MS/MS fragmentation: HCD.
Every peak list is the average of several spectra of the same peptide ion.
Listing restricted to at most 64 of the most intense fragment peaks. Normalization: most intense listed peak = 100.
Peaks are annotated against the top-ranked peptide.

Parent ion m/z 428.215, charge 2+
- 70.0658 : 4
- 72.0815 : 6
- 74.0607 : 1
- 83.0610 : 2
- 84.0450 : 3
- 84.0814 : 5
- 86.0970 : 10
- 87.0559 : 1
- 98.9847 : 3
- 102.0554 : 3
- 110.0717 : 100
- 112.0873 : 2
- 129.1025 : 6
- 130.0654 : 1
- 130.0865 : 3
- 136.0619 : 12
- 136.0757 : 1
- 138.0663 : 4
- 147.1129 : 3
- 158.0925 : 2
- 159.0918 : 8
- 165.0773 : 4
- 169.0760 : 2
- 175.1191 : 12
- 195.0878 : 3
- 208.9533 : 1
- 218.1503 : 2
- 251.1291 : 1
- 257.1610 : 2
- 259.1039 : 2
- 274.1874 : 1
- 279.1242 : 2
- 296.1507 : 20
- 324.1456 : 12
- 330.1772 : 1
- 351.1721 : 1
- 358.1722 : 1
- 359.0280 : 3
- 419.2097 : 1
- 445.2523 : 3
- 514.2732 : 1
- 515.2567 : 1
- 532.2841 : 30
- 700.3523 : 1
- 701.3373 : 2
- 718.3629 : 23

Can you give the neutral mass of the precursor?
The value is 854.415 Da, the product of (m/z − 1.00728) and 2.

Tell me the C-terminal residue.
Arginine, i.e. R.

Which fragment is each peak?
175.1191 (y1) | 274.1874 (y2) | 445.2523 (y4) | 532.2841 (y5) | 718.3629 (y6) | 324.1456 (b2) | 158.0925 (y1-NH3) | 257.1610 (y2-NH3) | 514.2732 (y5-H2O) | 515.2567 (y5-NH3) | 700.3523 (y6-H2O) | 701.3373 (y6-NH3) | 351.1721 (y6-NH3++) | 296.1507 (a2) | 419.2097 (precursor-H2O++) | 259.1039 (internal-SGN) | 358.1722 (internal-SGNV) | 72.0815 (Imm-V) | 87.0559 (Imm-N) | 110.0717 (Imm-H) | 112.0873 (Imm-R-NH3) | 159.0918 (Imm-W)

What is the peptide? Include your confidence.
HWSGNVR (confidence 0.99)

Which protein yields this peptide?
Glutamine--tRNA ligase (glnS, P00962), residues 92 to 98.